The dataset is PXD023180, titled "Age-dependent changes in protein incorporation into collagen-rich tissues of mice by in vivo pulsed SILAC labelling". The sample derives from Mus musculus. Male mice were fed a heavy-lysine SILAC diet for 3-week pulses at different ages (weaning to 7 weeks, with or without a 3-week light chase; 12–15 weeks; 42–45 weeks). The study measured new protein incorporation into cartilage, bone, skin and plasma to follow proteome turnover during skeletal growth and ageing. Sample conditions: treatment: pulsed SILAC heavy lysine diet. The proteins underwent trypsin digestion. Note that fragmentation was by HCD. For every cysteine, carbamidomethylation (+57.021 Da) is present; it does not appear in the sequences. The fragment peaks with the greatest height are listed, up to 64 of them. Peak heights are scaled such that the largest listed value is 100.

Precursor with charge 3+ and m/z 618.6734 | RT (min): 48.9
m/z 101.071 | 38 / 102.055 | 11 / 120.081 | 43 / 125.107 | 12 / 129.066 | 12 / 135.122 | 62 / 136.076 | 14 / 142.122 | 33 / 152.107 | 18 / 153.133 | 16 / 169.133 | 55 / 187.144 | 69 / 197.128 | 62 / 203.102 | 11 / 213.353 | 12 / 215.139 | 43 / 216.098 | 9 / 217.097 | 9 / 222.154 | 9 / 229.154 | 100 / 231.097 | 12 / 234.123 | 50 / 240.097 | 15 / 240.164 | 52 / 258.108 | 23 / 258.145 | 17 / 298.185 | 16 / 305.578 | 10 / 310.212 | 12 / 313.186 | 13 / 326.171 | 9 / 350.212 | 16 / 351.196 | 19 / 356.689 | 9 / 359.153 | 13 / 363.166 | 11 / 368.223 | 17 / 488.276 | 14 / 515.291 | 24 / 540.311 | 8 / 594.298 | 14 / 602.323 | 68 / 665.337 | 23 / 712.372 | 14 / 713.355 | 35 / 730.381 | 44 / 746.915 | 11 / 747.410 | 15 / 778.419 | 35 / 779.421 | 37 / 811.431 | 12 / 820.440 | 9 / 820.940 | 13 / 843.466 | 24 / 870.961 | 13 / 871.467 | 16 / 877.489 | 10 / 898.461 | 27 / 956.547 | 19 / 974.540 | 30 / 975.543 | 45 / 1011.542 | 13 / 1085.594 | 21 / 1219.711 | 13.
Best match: LTEQYK[Label:13C(6)]ELLQSFQSK[Label:13C(6)]
Conf.: near certain
PTMs: a heavy SILAC label on K6 and a heavy SILAC label on K15
Chemical formula: C71[13C]12H132N20O27
Calculated mass: 1852.9973 Da
Precursor mass error: +0.6 ppm
Matched intensity: 64%
Bonds covered: 12 of 14
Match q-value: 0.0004
Protein: Clusterin (Clu, Q06890)
Position in protein: 336-350
Observed mass: 1852.998 Da
Stretches of unproven order: E3-Y5
Matched peaks:
imm(Q): 101.07
imm(E): 102.06
imm(F): 120.08
y1-18: 135.12
imm(Y): 136.08
y1: 153.13
a2: 187.14
b2-18: 197.13
int. TE-28: 203.10
b2: 215.14
int. QS: 216.10
y2-18: 222.15
int. TE: 231.10
int. EQ-18: 240.10
y2: 240.16
int. EQ: 258.11
int. YK[Label:13C(6)]: 298.19
b3-18: 326.17
y3-18: 350.21
y3-17: 351.20
y6-18^2: 356.69
int. TEQ: 359.15
int. QSF: 363.17
y3: 368.22
y4: 515.29
int. YK[Label:13C(6)]EL: 540.31
y5: 602.32
y6-18: 712.37
y6-17: 713.36
y6: 730.38
y12-18^2: 746.92
y12-17^2: 747.41
y13-18^2: 811.43
y13^2: 820.44
y13^2 13C: 820.94
y7: 843.47
y14^2: 870.96
y14^2 13C: 871.47
b7: 898.46
y8: 956.55
b8: 1011.54
y9: 1085.59
y10: 1219.71